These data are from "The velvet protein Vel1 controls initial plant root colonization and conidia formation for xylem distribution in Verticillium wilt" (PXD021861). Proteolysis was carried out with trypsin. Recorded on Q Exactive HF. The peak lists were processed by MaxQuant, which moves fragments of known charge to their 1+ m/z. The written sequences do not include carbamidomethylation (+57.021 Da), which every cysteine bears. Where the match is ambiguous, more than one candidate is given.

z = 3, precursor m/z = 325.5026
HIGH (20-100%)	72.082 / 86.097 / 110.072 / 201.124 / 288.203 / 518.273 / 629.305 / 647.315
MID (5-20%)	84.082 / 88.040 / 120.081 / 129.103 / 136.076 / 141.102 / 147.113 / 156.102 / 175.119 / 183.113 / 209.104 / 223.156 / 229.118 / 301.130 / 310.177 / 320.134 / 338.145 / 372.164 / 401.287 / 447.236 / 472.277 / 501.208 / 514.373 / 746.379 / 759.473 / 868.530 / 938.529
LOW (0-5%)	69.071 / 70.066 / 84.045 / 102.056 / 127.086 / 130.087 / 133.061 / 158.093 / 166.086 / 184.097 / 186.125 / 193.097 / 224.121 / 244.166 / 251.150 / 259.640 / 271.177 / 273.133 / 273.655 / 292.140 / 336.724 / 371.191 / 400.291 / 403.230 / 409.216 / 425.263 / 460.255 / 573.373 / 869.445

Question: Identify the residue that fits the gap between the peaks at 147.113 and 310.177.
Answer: The difference is 163.064, which corresponds to tyrosine (Y), residue mass 163.063.

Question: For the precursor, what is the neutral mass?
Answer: Computed: 973.486 Da. Method: (m/z − 1.00728) × 3.

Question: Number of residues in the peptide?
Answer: The peptide is 8 residues long.

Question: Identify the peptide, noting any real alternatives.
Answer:
1. DIVEAHYK (prob. 99%)

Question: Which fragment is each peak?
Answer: 72.082 [imm. V], 84.045 [imm. E-H2O], 84.082 [imm. K-NH3], 86.097 [imm. L/I], 88.040 [a1+], 102.056 [imm. E], 110.072 [imm. H], 129.103 [y1-H2O+], 130.087 [y1-NH3+], 136.076 [imm. Y], 147.113 [y1+], 201.124 [a2+], 209.104 [int. AH], 224.121 [y3++], 229.118 [b2+], 259.640 [y4++], 273.133 [int. HY-CO], 301.130 [int. HY], 310.177 [y2+], 320.134 [int. EAH-H2O], 338.145 [int. EAH], 372.164 [int. AHY], 447.236 [y3+], 501.208 [int. EAHY], 518.273 [y4+], 629.305 [y5-H2O+], 647.315 [y5+], 746.379 [y6+]

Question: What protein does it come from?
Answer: Glutamine synthetase (BJF96_g1685, A0A2J8CCT8), residues 173 to 180.